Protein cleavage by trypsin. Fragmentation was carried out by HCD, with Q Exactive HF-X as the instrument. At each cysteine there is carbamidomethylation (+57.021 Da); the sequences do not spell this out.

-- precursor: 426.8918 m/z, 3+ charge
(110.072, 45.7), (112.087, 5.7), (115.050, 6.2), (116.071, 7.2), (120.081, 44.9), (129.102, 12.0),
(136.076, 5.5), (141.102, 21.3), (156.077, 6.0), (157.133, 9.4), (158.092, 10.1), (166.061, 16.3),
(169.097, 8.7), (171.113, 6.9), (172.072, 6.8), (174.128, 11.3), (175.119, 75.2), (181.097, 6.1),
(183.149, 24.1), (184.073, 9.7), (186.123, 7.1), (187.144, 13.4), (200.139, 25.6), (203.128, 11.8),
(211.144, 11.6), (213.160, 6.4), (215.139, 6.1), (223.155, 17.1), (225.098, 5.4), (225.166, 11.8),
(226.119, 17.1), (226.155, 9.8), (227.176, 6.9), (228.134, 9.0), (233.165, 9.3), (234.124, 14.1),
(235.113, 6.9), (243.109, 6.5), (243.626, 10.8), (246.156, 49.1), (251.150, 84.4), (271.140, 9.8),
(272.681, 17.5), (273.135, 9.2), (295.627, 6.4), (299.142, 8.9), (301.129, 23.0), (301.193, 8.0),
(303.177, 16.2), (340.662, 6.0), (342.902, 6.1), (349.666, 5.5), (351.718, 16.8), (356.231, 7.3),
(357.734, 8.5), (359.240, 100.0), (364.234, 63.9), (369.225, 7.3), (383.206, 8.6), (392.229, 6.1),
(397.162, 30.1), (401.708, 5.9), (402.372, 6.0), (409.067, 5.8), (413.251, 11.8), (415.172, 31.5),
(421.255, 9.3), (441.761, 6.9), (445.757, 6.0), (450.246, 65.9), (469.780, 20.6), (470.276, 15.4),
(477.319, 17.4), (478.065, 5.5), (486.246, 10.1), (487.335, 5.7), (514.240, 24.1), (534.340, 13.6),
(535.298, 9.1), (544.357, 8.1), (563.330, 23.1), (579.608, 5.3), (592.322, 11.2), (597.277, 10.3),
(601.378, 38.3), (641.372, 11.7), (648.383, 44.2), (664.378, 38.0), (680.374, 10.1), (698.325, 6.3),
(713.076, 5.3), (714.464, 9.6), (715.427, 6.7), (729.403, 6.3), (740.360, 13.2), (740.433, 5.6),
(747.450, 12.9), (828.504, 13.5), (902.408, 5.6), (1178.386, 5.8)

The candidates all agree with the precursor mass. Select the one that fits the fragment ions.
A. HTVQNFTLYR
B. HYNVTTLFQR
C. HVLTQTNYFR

B. Tally of matched b and y ions: 1 for A, 8 for B and 2 for C.

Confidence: firm
Annotation: 175.119: y1; 450.246: y3; 110.072: imm. H; 120.081: imm. F; 664.378: y5; 415.172: b3; 397.162: b3-H2O; 514.240: b4; 563.330: y4; 301.129: b2; 303.177: y2; 597.277: b5-H2O; 158.092: y1-NH3; 486.246: a4; 273.135: a2; 299.142: b5-H2O 2+; 698.325: b6-H2O; 112.087: imm. R-NH3; 349.666: b6-H2O 2+; 136.076: imm. Y